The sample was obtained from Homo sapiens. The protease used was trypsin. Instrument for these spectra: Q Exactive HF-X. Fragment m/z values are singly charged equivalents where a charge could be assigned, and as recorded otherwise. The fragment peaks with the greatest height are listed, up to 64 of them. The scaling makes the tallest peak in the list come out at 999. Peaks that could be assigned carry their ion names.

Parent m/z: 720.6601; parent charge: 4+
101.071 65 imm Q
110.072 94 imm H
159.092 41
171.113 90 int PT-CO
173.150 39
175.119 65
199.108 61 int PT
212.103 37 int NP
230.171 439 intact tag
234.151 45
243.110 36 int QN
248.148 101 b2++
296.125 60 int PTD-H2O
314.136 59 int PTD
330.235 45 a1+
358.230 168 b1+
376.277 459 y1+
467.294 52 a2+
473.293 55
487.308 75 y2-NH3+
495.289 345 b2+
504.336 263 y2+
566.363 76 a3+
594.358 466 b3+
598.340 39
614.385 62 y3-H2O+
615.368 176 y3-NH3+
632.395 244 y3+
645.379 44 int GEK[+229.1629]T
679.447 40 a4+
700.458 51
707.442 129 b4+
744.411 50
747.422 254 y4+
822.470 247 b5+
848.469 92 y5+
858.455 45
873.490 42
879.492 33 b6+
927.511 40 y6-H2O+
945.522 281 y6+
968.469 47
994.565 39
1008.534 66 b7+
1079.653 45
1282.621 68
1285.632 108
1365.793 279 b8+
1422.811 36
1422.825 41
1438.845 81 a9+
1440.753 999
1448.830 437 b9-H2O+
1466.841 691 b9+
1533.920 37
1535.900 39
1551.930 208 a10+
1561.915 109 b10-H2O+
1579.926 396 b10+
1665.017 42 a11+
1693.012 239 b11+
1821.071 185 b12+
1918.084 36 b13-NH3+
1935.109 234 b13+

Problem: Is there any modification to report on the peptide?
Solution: Yes, the peptide has a TMT 6/10/11-plex tag on the N-terminus, a TMT 6/10/11-plex tag on K8 and a TMT 6/10/11-plex tag on K19.

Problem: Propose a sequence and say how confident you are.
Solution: [+229.1629]-QHVIDGEK[+229.1629]TIIQNPTDQQK[+229.1629] - 99%

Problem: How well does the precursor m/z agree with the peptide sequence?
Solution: m/z calculated: 720.6603. Resulting error: -0.3 ppm.

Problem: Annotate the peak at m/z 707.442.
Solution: m/z 707.442 corresponds to b4+, i.e. the first 4 residues (QHVI), charge 1+.

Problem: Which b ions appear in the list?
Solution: b1, b2, b3, b4, b5, b6, b7, b8, b9, b10, b11, b12 and b13.

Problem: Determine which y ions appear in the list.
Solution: y1, y2, y3, y4, y5 and y6.